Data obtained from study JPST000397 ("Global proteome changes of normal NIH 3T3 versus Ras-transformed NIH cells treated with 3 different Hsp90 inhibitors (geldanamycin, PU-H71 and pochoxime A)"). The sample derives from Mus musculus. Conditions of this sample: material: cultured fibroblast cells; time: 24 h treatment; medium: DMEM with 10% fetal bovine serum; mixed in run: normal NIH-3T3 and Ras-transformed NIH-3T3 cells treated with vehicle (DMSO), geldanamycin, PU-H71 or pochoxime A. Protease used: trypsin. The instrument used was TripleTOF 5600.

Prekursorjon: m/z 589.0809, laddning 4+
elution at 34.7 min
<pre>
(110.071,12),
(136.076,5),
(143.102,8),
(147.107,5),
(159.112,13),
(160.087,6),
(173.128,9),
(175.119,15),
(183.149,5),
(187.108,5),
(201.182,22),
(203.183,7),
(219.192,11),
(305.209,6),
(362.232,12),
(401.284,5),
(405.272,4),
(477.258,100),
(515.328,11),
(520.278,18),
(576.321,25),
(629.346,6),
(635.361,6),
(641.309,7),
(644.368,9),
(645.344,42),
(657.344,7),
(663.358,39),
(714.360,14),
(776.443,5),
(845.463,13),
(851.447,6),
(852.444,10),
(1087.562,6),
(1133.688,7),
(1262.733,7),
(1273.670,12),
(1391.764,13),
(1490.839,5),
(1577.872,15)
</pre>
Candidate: (+304.21)-GDVSISVEEGK(+304.21)ENLLR
How sure: confident, 99%
Modified residues: an iTRAQ 8-plex tag on the N-terminus and an iTRAQ 8-plex tag on K11
Molecular formula: C87[13C]14H173N27[15N]2O34
Calculated mass: 2352.3110 Da
Precursor error: -7.0 ppm
Explained intensity: 66%
Cleavages seen: 13 of 15
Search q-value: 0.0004
From protein: Bifunctional glutamate/proline--tRNA ligase (Eprs1, Q8CGC7)
Residues: 26-41
Taxon: Mus musculus
Precursor neutral mass: 2352.294 Da
Residues whose order the peaks leave open: G10-K11
Annotated peaks:
internal VS-28: 159.112
y1: 175.119
internal VS: 187.108
tag ion: 305.209
b1: 362.232
y3: 401.284
b2: 477.258
y4: 515.328
b3: 576.321
a4: 635.361
y5: 644.368
b4-18: 645.344
b4: 663.358
b5: 776.443
b6-18: 845.463
y7: 1133.688
y8: 1262.733
y9: 1391.764
y10: 1490.839
y11: 1577.872